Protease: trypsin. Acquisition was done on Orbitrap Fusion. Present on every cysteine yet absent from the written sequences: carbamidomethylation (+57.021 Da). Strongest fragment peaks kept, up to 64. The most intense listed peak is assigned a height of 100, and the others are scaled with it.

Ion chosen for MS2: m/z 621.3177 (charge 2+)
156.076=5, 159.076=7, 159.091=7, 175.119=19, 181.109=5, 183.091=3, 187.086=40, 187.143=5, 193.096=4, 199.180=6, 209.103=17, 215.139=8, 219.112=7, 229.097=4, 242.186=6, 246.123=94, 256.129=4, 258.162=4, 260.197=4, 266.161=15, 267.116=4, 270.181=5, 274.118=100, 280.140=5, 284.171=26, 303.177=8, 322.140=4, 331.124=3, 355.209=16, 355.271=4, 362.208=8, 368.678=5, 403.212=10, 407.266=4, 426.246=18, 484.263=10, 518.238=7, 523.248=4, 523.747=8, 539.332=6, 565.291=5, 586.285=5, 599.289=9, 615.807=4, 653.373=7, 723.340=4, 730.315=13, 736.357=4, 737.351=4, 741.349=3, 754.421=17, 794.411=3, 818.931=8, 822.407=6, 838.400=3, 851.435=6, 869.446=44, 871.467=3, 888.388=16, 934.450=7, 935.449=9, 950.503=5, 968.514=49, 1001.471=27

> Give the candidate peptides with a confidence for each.
1) SWVDTNIAAHK	99%

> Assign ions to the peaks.
- immonium W, 159.091
- internal AH-CO, 181.109
- internal AH, 209.103
- a2, 246.123
- y2-H2O, 266.161
- b2, 274.118
- internal AAH, 280.140
- y2, 284.171
- internal DTN, 331.124
- y3, 355.209
- y4, 426.246
- y5, 539.332
- y6, 653.373
- y7, 754.421
- y8-H2O, 851.435
- y8, 869.446
- y9-H2O, 950.503
- y9, 968.514

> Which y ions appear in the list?
y2, y3, y4, y5, y6, y7, y8 and y9.